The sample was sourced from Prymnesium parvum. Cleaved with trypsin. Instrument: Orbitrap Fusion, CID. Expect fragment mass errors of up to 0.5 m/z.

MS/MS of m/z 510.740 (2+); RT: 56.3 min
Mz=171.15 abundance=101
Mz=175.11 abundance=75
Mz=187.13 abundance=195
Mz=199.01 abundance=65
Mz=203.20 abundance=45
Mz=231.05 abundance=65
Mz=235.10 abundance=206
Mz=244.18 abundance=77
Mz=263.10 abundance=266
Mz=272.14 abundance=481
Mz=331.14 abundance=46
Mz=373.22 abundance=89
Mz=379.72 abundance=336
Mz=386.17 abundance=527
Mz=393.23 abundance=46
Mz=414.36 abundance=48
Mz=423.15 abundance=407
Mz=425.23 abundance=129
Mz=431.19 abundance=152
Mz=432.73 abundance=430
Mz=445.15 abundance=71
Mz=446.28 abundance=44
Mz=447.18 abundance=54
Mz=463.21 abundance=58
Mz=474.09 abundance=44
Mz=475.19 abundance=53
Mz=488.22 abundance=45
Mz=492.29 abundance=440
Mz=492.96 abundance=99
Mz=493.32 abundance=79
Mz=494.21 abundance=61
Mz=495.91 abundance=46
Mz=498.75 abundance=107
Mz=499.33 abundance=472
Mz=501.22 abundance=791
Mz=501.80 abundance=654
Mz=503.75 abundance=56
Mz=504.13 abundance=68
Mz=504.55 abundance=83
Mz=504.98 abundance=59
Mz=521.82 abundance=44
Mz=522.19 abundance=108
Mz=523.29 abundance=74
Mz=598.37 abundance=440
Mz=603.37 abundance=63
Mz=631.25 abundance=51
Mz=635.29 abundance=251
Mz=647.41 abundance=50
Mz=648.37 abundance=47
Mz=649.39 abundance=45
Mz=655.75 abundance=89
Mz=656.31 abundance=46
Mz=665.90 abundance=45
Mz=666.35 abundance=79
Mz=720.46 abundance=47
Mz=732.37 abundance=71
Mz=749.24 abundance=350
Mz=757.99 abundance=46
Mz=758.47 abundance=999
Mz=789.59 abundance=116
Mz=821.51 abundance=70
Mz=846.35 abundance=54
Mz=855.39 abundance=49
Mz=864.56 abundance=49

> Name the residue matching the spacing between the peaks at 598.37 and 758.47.
Difference 160.10, in line with cysteine (C) with carbamidomethylation (residue mass 160.03).

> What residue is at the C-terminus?
R, arginine.

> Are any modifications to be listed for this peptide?
Yes, the peptide has carbamidomethylation on C3.

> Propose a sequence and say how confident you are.
MMC(+57.02)VLNPR - 0.99

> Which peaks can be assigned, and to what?
mz,ion
175.11,y1
235.10,a2
263.10,b2
272.14,y2
379.72,y6 2+
386.17,y3
423.15,b3
499.33,y4
501.80,p-H2O 2+
504.13,b4-H2O
522.19,b4
598.37,y5
635.29,b5
732.37,b6-NH3
749.24,b6
758.47,y6
846.35,b7

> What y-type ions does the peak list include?
y1, y2, y3, y4, y5 and y6.

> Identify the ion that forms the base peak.
m/z 758.47 is assigned as y6, that is, the last 6 residues (CVLNPR), charge 1+.